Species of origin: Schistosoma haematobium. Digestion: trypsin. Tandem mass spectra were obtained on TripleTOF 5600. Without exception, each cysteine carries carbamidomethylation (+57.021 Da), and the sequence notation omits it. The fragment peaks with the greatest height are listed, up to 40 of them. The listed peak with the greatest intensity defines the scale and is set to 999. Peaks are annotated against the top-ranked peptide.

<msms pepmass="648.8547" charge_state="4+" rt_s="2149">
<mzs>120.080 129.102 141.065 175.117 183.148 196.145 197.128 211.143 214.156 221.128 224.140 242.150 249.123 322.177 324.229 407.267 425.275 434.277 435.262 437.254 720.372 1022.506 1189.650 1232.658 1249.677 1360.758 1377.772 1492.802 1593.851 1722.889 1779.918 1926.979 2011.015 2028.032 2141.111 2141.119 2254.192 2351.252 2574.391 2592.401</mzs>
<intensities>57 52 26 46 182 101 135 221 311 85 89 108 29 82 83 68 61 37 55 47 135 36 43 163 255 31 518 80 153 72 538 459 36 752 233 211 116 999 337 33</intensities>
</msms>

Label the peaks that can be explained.
- 120.080: immonium F
- 175.117: y1
- 183.148: int LP-CO
- 211.143: int LP
- 214.156: a2
- 221.128: int TF-CO
- 224.140: b2-H2O
- 242.150: b2
- 249.123: int TF
- 322.177: b3-NH3
- 324.229: int LPL
- 425.275: int PLIT
- 434.277: b4-H2O
- 435.262: b4-NH3
- 437.254: y3
- 720.372: y6
- 1022.506: y8-NH3
- 1232.658: y21^2
- 1249.677: y10
- 1360.758: y11-NH3
- 1377.772: y11
- 1492.802: y12
- 1593.851: y13
- 1722.889: y14
- 1779.918: y15
- 1926.979: y16
- 2011.015: y17-NH3
- 2028.032: y17
- 2141.111: y18
- 2254.192: y19
- 2351.252: y20
- 2592.401: p

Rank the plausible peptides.
QLPLITFGETDKPIYRPGEYVR
Posterior probability: 99%